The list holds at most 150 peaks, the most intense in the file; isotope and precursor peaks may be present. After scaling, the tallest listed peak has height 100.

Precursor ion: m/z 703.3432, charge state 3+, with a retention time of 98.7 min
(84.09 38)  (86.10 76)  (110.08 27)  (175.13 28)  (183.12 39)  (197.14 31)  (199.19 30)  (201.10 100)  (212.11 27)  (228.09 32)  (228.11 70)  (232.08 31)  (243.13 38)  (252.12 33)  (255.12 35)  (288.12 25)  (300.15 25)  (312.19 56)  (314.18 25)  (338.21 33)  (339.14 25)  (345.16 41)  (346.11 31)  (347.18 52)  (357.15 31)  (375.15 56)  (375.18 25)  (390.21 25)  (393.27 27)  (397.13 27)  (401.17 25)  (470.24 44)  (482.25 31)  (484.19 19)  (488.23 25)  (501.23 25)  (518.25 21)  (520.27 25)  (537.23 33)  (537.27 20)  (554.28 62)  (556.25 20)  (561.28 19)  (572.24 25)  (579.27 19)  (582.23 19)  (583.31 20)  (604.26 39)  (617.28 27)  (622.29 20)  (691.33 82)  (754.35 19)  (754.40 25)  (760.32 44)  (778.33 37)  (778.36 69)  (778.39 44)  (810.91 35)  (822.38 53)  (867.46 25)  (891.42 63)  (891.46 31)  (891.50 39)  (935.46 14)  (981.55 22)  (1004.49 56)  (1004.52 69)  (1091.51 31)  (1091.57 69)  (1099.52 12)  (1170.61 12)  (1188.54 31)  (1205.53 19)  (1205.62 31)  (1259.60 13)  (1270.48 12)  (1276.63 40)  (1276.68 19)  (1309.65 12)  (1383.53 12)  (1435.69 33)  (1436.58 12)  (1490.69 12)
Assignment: SSAEILAC(cam)ANSLISHNQHR (prob. 99%)
PTMs: carbamidomethylation on C8
Theoretical neutral mass: 2107.0229 Da
Precursor mass error: -7.2 ppm
Backbone bonds with an ion: 12 of 18
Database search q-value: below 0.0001
Observed mass: 2107.008 Da
Order not fixed by the main ion series: S1-E4, A7-C8, N16-Q17, H18-R19
Fragment assignments: y3-NH3²⁺ (212.11); b3-H2O (228.09); y2 (312.19); int. SHN (339.14); int. LAC(cam) (345.16); int. C(cam)AN (346.11); b4-H2O (357.15); b4 (375.15); b5-H2O (470.24); b5 (488.23); y4-NH3 (537.27); y4 (554.28); b6-H2O (583.31); y5 (691.33); y13²⁺ (754.35); y6 (778.36); y14²⁺ (810.91); y15²⁺ (867.46); y7 (891.46); y8 (1004.52); y9 (1091.57); y10-NH3 (1188.54); y10 (1205.62); y11-NH3 (1259.60); y11 (1276.63); y13-NH3 (1490.69)

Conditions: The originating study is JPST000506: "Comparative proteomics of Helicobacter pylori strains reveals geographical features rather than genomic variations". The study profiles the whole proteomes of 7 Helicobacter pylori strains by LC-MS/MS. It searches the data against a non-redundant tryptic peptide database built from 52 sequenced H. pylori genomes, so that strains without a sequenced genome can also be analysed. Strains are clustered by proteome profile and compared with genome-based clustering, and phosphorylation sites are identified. Conditions of this sample: organism: Helicobacter pylori. Enzymatic digestion was performed using trypsin.